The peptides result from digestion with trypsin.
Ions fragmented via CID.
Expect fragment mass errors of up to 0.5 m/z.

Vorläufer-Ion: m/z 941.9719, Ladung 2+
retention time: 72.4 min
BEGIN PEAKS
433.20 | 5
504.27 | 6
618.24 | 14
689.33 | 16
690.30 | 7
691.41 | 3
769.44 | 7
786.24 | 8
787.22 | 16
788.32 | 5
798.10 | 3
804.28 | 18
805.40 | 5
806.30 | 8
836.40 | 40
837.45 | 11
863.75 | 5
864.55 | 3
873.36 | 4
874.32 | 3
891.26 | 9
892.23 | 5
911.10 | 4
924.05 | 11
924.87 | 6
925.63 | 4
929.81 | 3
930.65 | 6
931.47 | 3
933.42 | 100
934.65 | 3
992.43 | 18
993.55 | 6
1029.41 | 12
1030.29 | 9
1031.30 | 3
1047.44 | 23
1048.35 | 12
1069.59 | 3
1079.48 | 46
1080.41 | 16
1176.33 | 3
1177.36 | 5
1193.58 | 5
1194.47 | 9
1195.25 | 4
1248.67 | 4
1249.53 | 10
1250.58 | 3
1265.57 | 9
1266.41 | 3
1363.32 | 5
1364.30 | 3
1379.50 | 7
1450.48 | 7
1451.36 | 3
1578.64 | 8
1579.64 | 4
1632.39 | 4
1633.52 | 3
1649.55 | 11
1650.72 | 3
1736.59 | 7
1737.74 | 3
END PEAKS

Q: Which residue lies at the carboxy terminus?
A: That is lysine (K).

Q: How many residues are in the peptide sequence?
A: Number of residues: 19.

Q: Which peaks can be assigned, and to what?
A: 433.20: y4; 504.27: y5 +A; 618.24: y6 +N; 689.33: y7 +A; 836.40: y8 +F; 992.43: y10 +GV; 1079.48: y11 +S; 1249.53: y13 +GI; 806.30: y16++ +FTN; 863.75: y17++ +D; 804.28: b8; 891.26: b9 +S; 1047.44: b11 +GV; 1194.47: b12 +F; 1265.57: b13 +A; 1379.50: b14 +N; 1450.48: b15 +A; 1578.64: b16 +Q; 1736.59: b18 +AS; 786.24: b8-H2O; 787.22: b8-NH3; 873.36: b9-H2O; 1029.41: b11-H2O; 933.42: precursor-H2O++; 690.30: y7 isotope; 788.32: b8-NH3 isotope; 805.40: b8 isotope; 837.45: y8 isotope; 892.23: b9 isotope; 993.55: y10 isotope; 1030.29: b11-H2O isotope; 1048.35: b11 isotope; 1080.41: y11 isotope; 1250.58: y13 isotope; 1266.41: b13 isotope; 1451.36: b15 isotope; 1579.64: b16 isotope; 1737.74: b18 isotope

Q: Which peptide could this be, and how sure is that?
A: GVDFTNGISGVFANAQASK - 0.99